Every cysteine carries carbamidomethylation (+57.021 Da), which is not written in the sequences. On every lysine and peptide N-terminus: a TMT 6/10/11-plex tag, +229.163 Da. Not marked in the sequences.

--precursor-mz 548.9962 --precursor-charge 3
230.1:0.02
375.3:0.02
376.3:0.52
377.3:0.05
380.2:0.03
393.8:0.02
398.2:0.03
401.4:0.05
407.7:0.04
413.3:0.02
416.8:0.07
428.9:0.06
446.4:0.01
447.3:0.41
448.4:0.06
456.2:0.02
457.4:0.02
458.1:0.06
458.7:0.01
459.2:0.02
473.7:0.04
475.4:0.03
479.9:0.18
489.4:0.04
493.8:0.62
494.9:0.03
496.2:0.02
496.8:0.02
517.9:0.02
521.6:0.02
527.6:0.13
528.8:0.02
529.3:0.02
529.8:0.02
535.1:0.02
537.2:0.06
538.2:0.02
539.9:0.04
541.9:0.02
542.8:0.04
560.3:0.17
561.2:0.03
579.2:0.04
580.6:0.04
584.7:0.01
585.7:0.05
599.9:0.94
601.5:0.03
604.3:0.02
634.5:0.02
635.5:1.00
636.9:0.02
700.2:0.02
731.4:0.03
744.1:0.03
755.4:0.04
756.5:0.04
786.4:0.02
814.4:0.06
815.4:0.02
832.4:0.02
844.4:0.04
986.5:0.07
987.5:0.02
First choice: EEQAVEAVLAK
Confidence in the match: high, 99%
Mods: only the fixed ones
Elemental formula: C67[13C]8H127N15[15N]2O23
Monoisotopic mass: 1643.9500 Da
Matched intensity: 71%
Backbone bonds with an ion: 5 of 10
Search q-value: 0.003
Source protein: Trigger factor (tig, P0A851)
Observed mass: 1643.967 Da
Cleavage: one end was not made by the enzyme
Order not shown by the fragments: E1-A4, V5-A7
Fragment annotation:
635.5	b10²⁺
599.9	b9²⁺
493.8	b7²⁺
376.3	y1
447.3	y2
479.9	y7²⁺
560.3	y3
986.5	b7
448.4	y2 isotope
377.3	y1 isotope
561.2	y3 isotope
987.5	b7 isotope

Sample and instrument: The sample was prepared from Escherichia coli. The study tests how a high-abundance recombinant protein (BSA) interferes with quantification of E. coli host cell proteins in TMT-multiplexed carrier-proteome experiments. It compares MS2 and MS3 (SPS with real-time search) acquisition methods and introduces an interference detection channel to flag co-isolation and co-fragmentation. Sample conditions: strain: DH5-alpha; material: cell lysate digest; medium: LB broth. The proteins underwent trypsin digestion. Acquired on Orbitrap Fusion with CID. Fragment masses are of low resolution, good to about 0.5 m/z.